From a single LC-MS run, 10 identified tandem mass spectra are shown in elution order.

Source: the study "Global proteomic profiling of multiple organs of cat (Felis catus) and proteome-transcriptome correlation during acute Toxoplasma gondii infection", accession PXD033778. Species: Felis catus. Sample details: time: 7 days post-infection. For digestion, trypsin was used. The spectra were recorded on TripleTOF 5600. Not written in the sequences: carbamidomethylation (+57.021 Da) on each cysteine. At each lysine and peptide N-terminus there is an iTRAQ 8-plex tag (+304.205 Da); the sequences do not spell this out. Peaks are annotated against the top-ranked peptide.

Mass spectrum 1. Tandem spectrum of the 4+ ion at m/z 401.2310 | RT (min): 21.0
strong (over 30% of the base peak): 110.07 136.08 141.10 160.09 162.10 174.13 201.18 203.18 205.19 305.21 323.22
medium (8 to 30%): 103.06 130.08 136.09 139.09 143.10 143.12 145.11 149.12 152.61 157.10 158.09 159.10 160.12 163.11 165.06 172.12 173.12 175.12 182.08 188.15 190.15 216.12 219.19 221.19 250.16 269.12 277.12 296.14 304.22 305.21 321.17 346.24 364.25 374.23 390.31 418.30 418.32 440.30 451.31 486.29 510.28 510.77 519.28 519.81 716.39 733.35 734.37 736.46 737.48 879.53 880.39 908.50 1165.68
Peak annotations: 175.12 -> y1 | 736.46 -> y3 | 908.50 -> y5 | 519.28 -> y6^2 | 418.30 -> b1 | 510.28 -> y6-H2O^2 | 510.77 -> y6-NH3^2 | 390.31 -> a1 | 305.21 -> tag ion
Match: LFEGDKER
Match probability: 90%

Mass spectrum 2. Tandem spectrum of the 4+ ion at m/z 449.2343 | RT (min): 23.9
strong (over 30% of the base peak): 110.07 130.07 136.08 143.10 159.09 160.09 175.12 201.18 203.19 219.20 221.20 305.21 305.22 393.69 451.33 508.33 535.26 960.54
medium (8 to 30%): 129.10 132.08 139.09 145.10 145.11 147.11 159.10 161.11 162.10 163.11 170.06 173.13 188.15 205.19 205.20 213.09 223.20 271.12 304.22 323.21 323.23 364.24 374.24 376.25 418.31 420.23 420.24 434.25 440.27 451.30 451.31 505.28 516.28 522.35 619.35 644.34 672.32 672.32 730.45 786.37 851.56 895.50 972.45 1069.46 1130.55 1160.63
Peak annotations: 451.31 -> y1 | 508.33 -> y2 | 420.24 -> b1 | 535.26 -> b2 | 672.32 -> b3 | 786.37 -> b4 | 393.69 -> b4^2 | 972.45 -> b5 | 672.32 -> b8^2 | 644.34 -> a3 | 110.07 -> imm(H) | 159.09 -> imm(W)
Match: DDHNWWQGK
Match probability: 99%

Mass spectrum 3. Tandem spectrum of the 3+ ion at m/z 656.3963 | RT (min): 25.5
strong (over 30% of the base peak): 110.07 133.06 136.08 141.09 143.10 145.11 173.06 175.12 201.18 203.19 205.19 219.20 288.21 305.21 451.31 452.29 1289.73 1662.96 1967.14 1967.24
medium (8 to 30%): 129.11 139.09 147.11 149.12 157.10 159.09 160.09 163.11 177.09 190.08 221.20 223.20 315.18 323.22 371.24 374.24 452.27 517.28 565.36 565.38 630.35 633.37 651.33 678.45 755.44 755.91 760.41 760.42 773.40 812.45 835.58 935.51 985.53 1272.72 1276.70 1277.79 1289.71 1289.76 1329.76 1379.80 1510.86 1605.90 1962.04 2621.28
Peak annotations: 175.12 -> y1 | 371.24 -> y3 | 1289.76 -> y9 | 452.29 -> b1 | 565.36 -> b2 | 678.45 -> b3 | 1272.72 -> y9-NH3 | 305.21 -> tag ion
Match: FLLPSQSSKPVR
Match probability: 90%

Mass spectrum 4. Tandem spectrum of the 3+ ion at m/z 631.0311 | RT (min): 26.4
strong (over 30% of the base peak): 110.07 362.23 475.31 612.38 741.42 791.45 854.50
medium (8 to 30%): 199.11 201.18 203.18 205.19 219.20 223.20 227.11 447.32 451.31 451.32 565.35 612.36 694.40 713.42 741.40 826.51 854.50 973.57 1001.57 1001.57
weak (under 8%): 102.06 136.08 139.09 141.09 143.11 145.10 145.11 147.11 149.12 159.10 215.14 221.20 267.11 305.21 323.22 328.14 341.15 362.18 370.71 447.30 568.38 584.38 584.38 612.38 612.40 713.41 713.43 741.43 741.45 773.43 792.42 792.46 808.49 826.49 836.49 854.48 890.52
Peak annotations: 451.32 -> y1 | 565.35 -> y2 | 694.40 -> y3 | 791.45 -> y4 | 890.52 -> y5 | 362.23 -> b1 | 475.31 -> b2 | 612.38 -> b3 | 741.42 -> b4 | 854.50 -> b5 | 1001.57 -> b6 | 773.43 -> y4-H2O | 836.49 -> b5-H2O | 447.32 -> a2 | 584.38 -> a3 | 713.42 -> a4 | 826.51 -> a5 | 973.57 -> a6 | 110.07 -> imm(H) | 305.21 -> tag ion
Match: GIHELFVPENK
Match probability: 99%

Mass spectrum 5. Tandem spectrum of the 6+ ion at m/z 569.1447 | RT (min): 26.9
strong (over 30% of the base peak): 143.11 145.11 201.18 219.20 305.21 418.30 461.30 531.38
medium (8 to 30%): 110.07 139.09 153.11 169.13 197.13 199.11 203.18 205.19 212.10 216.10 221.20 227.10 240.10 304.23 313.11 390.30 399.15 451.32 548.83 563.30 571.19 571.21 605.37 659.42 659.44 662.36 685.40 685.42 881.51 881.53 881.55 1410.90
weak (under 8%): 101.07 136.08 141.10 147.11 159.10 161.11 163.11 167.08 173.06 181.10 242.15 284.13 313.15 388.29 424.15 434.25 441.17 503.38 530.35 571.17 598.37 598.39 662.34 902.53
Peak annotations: 451.32 -> y1 | 598.39 -> y2 | 685.42 -> y3 | 881.55 -> y5 | 1410.90 -> y7 | 418.30 -> b1 | 531.38 -> b2 | 659.44 -> b3 | 902.53 -> b5 | 390.30 -> a1 | 503.38 -> a2 | 284.13 -> PEG internal | 313.15 -> SQP internal | 399.15 -> PEGD internal | 101.07 -> imm(Q) | 305.21 -> tag ion
Match: LLQQDSQPEGDGDPNTPKPVSFK
Match probability: 90%

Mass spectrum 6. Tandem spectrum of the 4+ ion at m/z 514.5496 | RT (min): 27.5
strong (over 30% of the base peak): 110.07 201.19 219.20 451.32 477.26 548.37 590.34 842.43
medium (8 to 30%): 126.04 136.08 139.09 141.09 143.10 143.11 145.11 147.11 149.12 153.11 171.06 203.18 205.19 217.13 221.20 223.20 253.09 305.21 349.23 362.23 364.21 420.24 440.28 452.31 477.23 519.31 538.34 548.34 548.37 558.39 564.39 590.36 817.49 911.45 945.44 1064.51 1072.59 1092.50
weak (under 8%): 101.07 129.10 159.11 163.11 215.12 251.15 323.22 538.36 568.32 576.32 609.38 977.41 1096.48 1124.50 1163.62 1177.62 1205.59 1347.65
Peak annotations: 451.32 -> y1 | 609.38 -> y3 | 817.49 -> b5 | 1163.62 -> b8 | 305.21 -> tag ion
Match: RLGGEVSCLVAGTK
Match probability: 90%

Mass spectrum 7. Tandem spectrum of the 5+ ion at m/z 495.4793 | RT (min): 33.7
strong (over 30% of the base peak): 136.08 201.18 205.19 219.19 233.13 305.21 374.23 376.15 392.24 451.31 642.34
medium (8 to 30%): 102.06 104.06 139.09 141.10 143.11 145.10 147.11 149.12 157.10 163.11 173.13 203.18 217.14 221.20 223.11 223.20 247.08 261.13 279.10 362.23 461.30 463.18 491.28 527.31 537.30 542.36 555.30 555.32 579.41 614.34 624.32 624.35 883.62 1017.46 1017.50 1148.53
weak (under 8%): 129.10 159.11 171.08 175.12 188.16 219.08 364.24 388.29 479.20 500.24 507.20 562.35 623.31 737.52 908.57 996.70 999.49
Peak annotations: 451.31 -> y1 | 883.62 -> y2 | 996.70 -> y3 | 542.36 -> y4^2 | 392.24 -> b1 | 555.30 -> b2 | 642.34 -> b3 | 1017.50 -> b6 | 1148.53 -> b7 | 537.30 -> b2-H2O | 999.49 -> b6-H2O | 364.24 -> a1 | 527.31 -> a2 | 614.34 -> a3 | 376.15 -> PYD internal | 463.18 -> SPYD internal | 104.06 -> imm(M) | 136.08 -> imm(Y) | 305.21 -> tag ion
Match: SYSPYDMLESIKK
Match probability: 99%

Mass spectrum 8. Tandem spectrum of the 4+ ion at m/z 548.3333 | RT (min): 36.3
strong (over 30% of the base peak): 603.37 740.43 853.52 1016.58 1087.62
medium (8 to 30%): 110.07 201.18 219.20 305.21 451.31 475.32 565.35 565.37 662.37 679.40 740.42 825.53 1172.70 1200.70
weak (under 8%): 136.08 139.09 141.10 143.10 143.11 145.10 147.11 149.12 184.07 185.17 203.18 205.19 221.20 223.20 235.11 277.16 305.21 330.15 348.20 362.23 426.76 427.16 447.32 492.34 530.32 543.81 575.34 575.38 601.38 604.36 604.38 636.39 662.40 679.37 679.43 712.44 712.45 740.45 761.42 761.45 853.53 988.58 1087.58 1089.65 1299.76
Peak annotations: 451.31 -> y1 | 565.37 -> y2 | 679.40 -> y3 | 362.23 -> b1 | 475.32 -> b2 | 603.37 -> b3 | 740.43 -> b4 | 853.52 -> b5 | 1016.58 -> b6 | 1087.62 -> b7 | 1200.70 -> b8 | 1299.76 -> b9 | 662.37 -> y3-NH3 | 761.45 -> y4-NH3 | 447.32 -> a2 | 575.38 -> a3 | 825.53 -> a5 | 988.58 -> a6 | 1172.70 -> a8 | 235.11 -> YA internal | 110.07 -> imm(H) | 136.08 -> imm(Y) | 305.21 -> tag ion
Match: GLQHLYALVLVNNK
Match probability: 99%

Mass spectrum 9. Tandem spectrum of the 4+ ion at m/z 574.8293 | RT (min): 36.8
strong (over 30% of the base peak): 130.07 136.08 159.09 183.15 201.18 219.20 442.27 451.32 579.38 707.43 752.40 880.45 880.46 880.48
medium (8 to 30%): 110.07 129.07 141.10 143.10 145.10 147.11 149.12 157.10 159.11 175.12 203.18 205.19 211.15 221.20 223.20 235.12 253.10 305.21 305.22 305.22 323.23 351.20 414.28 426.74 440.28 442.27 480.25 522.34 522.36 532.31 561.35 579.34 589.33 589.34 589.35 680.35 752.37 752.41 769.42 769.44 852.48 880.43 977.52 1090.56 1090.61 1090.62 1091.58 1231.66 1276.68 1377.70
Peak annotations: 451.32 -> y1 | 522.36 -> y2 | 579.38 -> y3 | 707.43 -> y5 | 442.27 -> b1 | 589.34 -> b2 | 752.40 -> b3 | 880.46 -> b4 | 977.52 -> b5 | 1090.61 -> b6 | 1276.68 -> b7 | 480.25 -> b5-H2O^2 | 680.35 -> b8-H2O^2 | 414.28 -> a1 | 561.35 -> a2 | 110.07 -> imm(H) | 136.08 -> imm(Y) | 159.09 -> imm(W) | 305.22 -> tag ion
Match: HFYQPIWTLVGAGAK
Match probability: 99%

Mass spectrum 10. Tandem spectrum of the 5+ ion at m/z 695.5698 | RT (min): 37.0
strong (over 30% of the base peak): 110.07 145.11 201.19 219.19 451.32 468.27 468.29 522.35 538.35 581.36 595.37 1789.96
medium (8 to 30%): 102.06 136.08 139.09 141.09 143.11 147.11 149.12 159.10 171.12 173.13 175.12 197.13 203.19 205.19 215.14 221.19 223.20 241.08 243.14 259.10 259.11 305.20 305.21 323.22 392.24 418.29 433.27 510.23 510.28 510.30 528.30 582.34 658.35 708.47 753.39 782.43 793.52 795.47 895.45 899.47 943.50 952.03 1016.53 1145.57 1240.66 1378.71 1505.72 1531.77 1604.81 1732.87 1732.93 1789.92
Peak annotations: 451.32 -> y1 | 538.35 -> y2 | 595.37 -> y3 | 708.47 -> y4 | 795.47 -> y5 | 392.24 -> b1 | 658.35 -> b3 | 899.47 -> b5 | 1240.66 -> b8 | 753.39 -> b10^2 | 1732.93 -> b12 | 1789.92 -> b13 | 895.45 -> b13^2 | 1016.53 -> b15^2 | 1145.57 -> b17^2 | 943.50 -> b14-NH3^2 | 110.07 -> imm(H) | 305.21 -> tag ion
Match: SHELQLNNHQVQGLEEELEFSLGSK
Match probability: 90%